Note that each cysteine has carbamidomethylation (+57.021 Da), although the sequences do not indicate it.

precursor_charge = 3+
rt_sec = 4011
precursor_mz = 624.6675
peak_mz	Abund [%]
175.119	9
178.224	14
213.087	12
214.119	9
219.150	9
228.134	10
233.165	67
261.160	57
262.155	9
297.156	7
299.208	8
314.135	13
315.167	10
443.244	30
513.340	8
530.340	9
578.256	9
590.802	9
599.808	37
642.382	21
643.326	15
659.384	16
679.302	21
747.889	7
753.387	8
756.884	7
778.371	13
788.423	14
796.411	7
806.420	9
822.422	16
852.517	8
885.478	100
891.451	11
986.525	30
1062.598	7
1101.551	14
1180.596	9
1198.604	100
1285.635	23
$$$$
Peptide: IFVGGLSPDTPEEK(gg)IR (very strong)
PTMs: a diglycine remnant of ubiquitin on K14; Explained intensity: 77%; Bonds covered: 11 of 15; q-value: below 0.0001; Species: Homo sapiens; Neutral mass: 1870.981 Da; Order not shown by the fragments: I1-F2, G4-L6, K14-I15
Peak annotations:
mz,ion
175.12,y1 +R
530.34,y3 +K(gg)I
659.38,y4 +E
788.42,y5 +E
885.48,y6 +P
443.24,y6^2
986.53,y7 +T
1101.55,y8 +D
1198.60,y9 +P
599.81,y9^2
1285.64,y10 +S
643.33,y10^2
756.88,y13^2 +GGL
806.42,y14^2 +V
261.16,b2 +IF
1180.60,y9-H2O
590.80,y9-H2O^2
233.17,a2
213.09,internal-PD
214.12,internal-VGG
228.13,internal-GGL
314.14,internal-PDT
315.17,internal-GGLS

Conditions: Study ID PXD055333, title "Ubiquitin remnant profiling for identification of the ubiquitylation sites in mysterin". Taxonomy: Homo sapiens. enzyme=trypsin. Instrument: Orbitrap Fusion Lumos, HCD.